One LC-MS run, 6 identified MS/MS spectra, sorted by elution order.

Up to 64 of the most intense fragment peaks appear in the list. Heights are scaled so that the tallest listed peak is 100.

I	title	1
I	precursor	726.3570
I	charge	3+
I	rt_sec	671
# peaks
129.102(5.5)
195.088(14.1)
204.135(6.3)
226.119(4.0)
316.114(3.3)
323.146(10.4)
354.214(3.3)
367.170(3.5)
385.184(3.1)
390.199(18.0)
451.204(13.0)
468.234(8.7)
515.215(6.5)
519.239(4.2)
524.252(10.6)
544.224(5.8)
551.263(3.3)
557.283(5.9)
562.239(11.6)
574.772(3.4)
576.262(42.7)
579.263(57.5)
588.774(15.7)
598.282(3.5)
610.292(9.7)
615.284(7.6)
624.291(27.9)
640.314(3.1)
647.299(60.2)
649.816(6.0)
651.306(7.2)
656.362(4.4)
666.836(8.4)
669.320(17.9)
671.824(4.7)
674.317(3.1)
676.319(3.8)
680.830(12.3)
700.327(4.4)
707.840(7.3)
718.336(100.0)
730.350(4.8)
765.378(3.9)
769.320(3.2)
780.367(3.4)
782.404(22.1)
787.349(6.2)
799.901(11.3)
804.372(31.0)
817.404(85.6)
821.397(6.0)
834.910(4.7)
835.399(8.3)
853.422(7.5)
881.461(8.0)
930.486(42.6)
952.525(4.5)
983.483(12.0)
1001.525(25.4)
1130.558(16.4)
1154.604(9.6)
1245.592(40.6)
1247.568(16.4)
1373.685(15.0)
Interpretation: GHQQQPQKDEALVAAGEGEGK (99%)
Bonds covered: 17 of 20
Ions assigned: 129.102 (y1-H2O); 195.088 (b2); 204.135 (y2); 226.119 (QP internal); 316.114 (DEA internal); 323.146 (b3); 354.214 (PQK internal); 385.184 (QQQ internal); 390.199 (y4); 451.204 (b4); 519.239 (y5); 524.252 (b9 2+); 562.239 (b5-NH3); 576.262 (y6); 579.263 (b5); 588.774 (b10 2+); 598.282 (PQKDE internal); 615.284 (b11-H2O 2+); 624.291 (b11 2+); 647.299 (y7); 669.320 (PQKDEA internal); 671.824 (b12-H2O 2+); 676.319 (b6); 680.830 (b12 2+); 700.327 (y8-H2O); 718.336 (y8); 787.349 (b7-NH3); 799.901 (y16 2+); 804.372 (b7); 817.404 (y9); 821.397 (b16-NH3 2+); 930.486 (y10); 983.483 (y19-NH3 2+); 1001.525 (y11); 1130.558 (y12); 1245.592 (y13); 1247.568 (b11); 1373.685 (y14)

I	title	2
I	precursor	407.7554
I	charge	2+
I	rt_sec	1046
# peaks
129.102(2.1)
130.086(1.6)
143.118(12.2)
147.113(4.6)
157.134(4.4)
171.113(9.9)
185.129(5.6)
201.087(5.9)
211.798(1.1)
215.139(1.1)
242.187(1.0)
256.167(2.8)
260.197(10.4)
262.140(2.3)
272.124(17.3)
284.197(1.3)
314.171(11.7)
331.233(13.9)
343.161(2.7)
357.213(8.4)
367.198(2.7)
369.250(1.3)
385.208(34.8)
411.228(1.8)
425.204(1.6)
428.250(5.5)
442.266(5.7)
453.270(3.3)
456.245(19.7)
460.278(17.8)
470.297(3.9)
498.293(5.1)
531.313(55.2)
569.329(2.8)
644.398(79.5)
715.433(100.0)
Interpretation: VALAEAIK (99%)
Bonds covered: 7 of 7
Ions assigned: 129.102 (y1-H2O); 130.086 (y1-NH3); 143.118 (a2); 147.113 (y1); 157.134 (AL-CO internal); 171.113 (b2); 185.129 (AL internal); 201.087 (AE internal); 242.187 (y2-H2O); 256.167 (ALA internal); 260.197 (y2); 272.124 (AEA internal); 284.197 (b3); 314.171 (LAE internal); 331.233 (y3); 385.208 (ALAE internal); 442.266 (y4-H2O); 460.278 (y4); 531.313 (y5); 644.398 (y6); 715.433 (y7)

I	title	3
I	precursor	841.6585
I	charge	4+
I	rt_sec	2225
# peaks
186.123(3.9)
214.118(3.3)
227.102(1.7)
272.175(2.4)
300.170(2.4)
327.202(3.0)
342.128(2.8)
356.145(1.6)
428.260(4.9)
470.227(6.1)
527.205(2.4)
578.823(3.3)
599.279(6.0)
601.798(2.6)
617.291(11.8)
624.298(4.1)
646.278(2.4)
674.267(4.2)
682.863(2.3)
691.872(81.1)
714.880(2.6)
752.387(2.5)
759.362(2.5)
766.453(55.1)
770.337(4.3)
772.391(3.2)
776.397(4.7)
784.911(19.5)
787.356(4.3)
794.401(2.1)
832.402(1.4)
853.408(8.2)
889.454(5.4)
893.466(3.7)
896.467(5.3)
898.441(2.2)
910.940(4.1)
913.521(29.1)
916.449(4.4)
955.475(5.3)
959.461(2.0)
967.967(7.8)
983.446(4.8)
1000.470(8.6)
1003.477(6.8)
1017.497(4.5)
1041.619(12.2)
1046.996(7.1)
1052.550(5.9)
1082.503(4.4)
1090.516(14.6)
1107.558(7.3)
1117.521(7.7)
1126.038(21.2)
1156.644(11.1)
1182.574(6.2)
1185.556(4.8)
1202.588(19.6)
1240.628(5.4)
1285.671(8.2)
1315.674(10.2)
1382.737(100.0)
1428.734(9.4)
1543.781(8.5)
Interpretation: NVLPEENGFIASSANNYDLLGQQHKFENSK (99%)
Bonds covered: 18 of 29
Ions assigned: 186.123 (a2); 214.118 (b2); 327.202 (b3); 356.145 (PEE internal); 527.205 (PEENG internal); 601.798 (y10 2+); 624.298 (y5); 714.880 (y12 2+); 752.387 (y6); 772.391 (y13 2+); 853.408 (b8); 889.454 (y7); 910.940 (y15 2+); 959.461 (y16-NH3 2+); 967.967 (y16 2+); 983.446 (b9-NH3); 1000.470 (b9); 1003.477 (y17 2+); 1017.497 (y8); 1046.996 (y18 2+); 1090.516 (y19 2+); 1117.521 (y20-NH3 2+); 1126.038 (y20 2+); 1182.574 (y21 2+); 1185.556 (y10-NH3); 1202.588 (y10); 1315.674 (y11); 1428.734 (y12); 1543.781 (y13)

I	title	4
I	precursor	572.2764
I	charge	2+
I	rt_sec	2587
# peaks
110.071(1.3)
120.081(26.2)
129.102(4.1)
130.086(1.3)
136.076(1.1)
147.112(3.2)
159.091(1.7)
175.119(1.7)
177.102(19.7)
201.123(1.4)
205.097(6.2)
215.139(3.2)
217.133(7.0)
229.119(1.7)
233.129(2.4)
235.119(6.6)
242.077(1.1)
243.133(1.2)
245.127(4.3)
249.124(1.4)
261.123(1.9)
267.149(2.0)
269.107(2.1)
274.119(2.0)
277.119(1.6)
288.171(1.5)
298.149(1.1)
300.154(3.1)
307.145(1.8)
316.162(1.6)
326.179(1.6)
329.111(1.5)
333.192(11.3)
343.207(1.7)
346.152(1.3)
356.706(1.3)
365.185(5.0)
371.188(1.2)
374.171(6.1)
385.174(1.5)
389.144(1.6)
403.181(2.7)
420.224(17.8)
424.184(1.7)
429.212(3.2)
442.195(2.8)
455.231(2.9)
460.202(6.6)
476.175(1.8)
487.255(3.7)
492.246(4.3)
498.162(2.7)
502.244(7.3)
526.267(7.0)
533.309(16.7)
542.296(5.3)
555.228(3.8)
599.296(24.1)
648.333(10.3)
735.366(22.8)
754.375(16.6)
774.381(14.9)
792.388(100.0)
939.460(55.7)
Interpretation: GFFGSDLSWK (99%)
Bonds covered: 8 of 9
Ions assigned: 120.081 (imm F); 129.102 (y1-H2O); 130.086 (y1-NH3); 147.112 (y1); 159.091 (imm W); 177.102 (a2); 201.123 (LS internal); 205.097 (b2); 229.119 (DL internal); 274.119 (SW internal); 316.162 (y2-NH3); 333.192 (y2); 403.181 (SDLS internal); 420.224 (y3); 533.309 (y4); 648.333 (y5); 735.366 (y6); 774.381 (y7-H2O); 792.388 (y7); 939.460 (y8)

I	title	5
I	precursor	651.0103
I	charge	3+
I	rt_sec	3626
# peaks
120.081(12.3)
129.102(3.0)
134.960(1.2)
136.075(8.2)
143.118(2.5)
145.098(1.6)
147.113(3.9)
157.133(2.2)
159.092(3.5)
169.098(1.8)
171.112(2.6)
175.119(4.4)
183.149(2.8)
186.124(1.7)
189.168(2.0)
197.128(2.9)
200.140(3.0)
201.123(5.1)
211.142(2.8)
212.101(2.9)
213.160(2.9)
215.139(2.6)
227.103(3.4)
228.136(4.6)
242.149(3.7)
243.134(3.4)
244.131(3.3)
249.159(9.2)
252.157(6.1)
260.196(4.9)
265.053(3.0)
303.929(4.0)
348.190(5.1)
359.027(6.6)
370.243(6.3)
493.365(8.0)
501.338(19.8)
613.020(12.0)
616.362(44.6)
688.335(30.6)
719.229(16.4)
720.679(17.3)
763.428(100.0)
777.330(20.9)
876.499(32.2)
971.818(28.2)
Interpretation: LYGDDVNLNALFDIQIK (90%)
Bonds covered: 7 of 16
Ions assigned: 120.081 (imm F); 129.102 (y1-H2O); 136.075 (imm Y); 147.113 (y1); 242.149 (IQ internal); 249.159 (a2); 260.196 (y2); 370.243 (y3-H2O); 501.338 (y4); 616.362 (y5); 763.428 (y6); 777.330 (b7); 876.499 (y7)

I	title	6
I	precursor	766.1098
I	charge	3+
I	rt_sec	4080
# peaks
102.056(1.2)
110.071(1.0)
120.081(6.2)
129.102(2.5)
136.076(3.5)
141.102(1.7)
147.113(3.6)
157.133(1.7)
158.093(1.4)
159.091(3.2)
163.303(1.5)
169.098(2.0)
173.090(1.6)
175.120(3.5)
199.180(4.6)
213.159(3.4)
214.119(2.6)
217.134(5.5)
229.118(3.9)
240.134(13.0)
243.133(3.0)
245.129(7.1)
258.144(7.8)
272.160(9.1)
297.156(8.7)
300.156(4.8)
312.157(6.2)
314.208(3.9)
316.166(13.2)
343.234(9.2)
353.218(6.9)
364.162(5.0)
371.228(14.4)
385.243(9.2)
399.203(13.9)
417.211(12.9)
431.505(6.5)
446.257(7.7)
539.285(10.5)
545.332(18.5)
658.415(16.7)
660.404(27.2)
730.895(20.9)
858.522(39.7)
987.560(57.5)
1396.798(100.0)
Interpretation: VSAIIPFATPAQIESLIVEAVK (90%)
Bonds covered: 9 of 21
Ions assigned: 102.056 (imm E); 120.081 (imm F); 129.102 (y1-H2O); 147.113 (y1); 169.098 (b2-H2O); 173.090 (AT internal); 213.159 (IV internal); 217.134 (PF-CO internal); 229.118 (VE internal); 240.134 (b3-H2O); 243.133 (IE internal); 245.129 (PF internal); 258.144 (b3); 272.160 (SAI internal); 297.156 (PAQ internal); 300.156 (VEA internal); 314.208 (SLI internal); 316.166 (PFA internal); 343.234 (a4); 353.218 (b4-H2O); 371.228 (b4); 385.243 (SAII internal); 417.211 (PFAT internal); 446.257 (y4); 545.332 (y5); 658.415 (y6); 858.522 (y8); 987.560 (y9); 1396.798 (y13)

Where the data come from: This sample is of Polytomella sp. SAG 198.80 origin. The proteins underwent trypsin digestion. Data were collected on Q Exactive HF.